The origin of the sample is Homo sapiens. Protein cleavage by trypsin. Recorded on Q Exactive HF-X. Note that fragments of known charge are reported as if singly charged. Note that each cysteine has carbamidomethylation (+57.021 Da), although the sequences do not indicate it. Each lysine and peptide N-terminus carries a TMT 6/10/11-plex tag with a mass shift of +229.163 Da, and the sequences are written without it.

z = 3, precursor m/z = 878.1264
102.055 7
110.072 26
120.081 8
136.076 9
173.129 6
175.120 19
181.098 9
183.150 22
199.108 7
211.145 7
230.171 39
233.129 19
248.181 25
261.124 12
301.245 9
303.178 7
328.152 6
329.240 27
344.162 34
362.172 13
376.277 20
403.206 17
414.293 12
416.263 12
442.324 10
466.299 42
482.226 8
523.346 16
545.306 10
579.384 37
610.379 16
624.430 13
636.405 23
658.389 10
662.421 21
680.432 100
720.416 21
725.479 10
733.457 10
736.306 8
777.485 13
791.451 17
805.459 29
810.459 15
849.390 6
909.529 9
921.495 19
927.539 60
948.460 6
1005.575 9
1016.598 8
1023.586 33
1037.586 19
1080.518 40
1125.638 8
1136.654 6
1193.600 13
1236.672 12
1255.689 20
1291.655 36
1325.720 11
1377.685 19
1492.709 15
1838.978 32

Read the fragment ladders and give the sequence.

For the precursor at m/z 878.1264 in charge state 3+, the neutral mass is 2631.357 Da.

Start at 19.018 (water plus a proton) and follow the y series from the C-terminus:
y1 175.120: +156.102 = R
y2 303.178: +128.058 = Q
y3 416.263: +113.085 = L/I
y4 545.306: +129.043 = E
y5 658.389: +113.083 = L/I
y6 805.459: +147.070 = F
y8 1080.518: +275.059 = a gap that may be C(+57.02) + D (this step gives no order)
y9 1193.600: +113.082 = L/I
y11 1377.685: +184.085 = a gap that may be P + S (this step gives no order)
y12 1492.709: +115.024 = D
From the last y ion to the intact peptide (MH+): 1139.66 = a gap that this step does not resolve

We read the b series from the N-terminus, starting from a proton (1.007):
b1 329.240: +328.233 = V with the terminal +229.16
b2 466.299: +137.059 = H
b3 579.384: +113.085 = L/I
b4 680.432: +101.048 = T
b5 777.485: +97.053 = P
b(n) 1255.689: +478.204 = a gap that this step does not resolve

From b 777.485, y 1492.709 and the neutral mass: 363.18 = a gap that this step does not resolve

From these steps alone: VHLTP<363.18>D<184.085>L<275.059>FLELQR. Read L as L or I.

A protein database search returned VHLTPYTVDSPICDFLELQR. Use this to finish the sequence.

363.18: YTV, 363.179 by calculation
184.085: SP, 184.085 by calculation
275.059: C(+57.02)D, 275.058 by calculation
Whole peptide: calculated 2631.357 Da, measured 2631.357.

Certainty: near certain
Matched peaks: 102.055 = imm(E); 110.072 = imm(H); 120.081 = imm(F); 136.076 = imm(Y); 175.120 = y1; 181.098 = int. TP-H2O; 183.150 = int. PI-CO; 199.108 = int. TP; 211.145 = int. PI; 230.171 = whole tag; 233.129 = int. PY-CO; 261.124 = int. PY; 301.245 = a1; 303.178 = y2; 329.240 = b1; 344.162 = int. TPY-H2O; 362.172 = int. TPY; 416.263 = y3; 466.299 = b2; 545.306 = y4; 579.384 = b3; 658.389 = y5; 662.421 = b4-H2O; 680.432 = b4; 777.485 = b5; 805.459 = y6; 1023.586 = b7-H2O; 1080.518 = y8; 1193.600 = y9; 1255.689 = b9; 1377.685 = y11; 1492.709 = y12